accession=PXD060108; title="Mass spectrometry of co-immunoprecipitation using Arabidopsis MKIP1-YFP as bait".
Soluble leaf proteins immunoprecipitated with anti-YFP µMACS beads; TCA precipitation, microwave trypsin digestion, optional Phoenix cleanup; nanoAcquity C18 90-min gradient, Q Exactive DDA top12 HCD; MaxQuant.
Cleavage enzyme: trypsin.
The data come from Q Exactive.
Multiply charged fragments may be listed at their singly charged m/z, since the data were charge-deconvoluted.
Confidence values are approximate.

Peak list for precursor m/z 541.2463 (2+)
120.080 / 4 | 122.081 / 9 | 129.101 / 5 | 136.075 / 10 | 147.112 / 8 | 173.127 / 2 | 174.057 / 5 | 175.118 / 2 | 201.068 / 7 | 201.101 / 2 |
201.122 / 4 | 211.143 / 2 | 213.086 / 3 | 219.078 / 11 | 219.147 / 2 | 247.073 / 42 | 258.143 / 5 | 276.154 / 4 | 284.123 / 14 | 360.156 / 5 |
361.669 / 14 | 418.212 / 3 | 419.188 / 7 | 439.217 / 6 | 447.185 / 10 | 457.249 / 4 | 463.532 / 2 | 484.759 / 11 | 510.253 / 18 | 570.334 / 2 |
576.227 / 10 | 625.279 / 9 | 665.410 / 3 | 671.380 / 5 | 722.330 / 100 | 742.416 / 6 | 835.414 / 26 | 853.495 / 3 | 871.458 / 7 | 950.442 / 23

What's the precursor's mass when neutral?
The neutral mass is 1080.478 Da, from (m/z − 1.00728) × 2.

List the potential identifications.
MDLPDAYEK (confidence 99%)

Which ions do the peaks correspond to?
y1+ (147.112), y2+ (276.154), y3+ (439.217), y4+ (510.253), y5+ (625.279), y6+ (722.330), y6++ (361.669), y7+ (835.414), y7++ (418.212), y8+ (950.442), b2+ (247.073), b3+ (360.156), y1-H2O+ (129.101), y2-H2O+ (258.143), a2+ (219.078), int LP (211.143), int PD (213.086), int PDA (284.123), int PDAY (447.185), int PDAYE (576.227), Imm-Y (136.075)